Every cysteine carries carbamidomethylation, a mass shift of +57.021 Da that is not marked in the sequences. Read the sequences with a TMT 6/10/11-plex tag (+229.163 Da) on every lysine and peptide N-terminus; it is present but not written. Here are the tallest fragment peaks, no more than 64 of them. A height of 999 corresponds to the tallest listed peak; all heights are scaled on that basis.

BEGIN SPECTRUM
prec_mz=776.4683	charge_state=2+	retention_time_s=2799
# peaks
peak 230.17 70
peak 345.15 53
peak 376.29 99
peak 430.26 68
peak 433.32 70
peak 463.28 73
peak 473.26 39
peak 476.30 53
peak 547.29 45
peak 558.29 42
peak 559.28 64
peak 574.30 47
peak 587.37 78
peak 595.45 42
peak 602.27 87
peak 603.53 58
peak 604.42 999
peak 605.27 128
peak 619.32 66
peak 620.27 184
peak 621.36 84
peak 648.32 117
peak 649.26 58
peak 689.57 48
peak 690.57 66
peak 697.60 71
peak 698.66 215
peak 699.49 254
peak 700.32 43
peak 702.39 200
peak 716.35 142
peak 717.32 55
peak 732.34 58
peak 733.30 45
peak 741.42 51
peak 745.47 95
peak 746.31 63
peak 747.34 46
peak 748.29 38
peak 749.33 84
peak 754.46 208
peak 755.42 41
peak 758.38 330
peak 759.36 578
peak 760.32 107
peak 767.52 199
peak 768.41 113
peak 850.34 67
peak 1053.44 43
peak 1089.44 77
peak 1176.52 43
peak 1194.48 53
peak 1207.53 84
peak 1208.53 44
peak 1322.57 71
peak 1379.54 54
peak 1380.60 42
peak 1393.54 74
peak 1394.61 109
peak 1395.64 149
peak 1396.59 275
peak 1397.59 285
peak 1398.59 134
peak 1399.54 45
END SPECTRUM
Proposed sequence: DKTTGQSK
Probability: 99%
Theoretical neutral mass: 1550.9237 Da; Mass error: -1.0 ppm; Matched intensity: 31%; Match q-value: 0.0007; Order not fixed by the main ion series: G5-Q6
Matched peaks:
m/z 604.42: y7^2
m/z 702.39: b2
m/z 767.52: precursor-18^2
m/z 648.32: y4
m/z 376.29: y1
m/z 1207.53: y7
m/z 749.33: y5
m/z 1089.44: b6
m/z 463.28: y2
m/z 850.34: y6
m/z 732.34: y5-17
m/z 649.26: y4 M+1
m/z 345.15: b1
m/z 574.30: y3-17
m/z 1208.53: y7 M+1
m/z 1176.52: b7

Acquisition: Species in the dataset: Homo sapiens and Bos taurus. Experimental condition: strain: MM.1S; material: cells. The peptides come from proteins digested with trypsin. Spectra were recorded on Orbitrap Fusion Lumos using CID fragmentation. Fragment masses are of low resolution, good to about 0.5 m/z.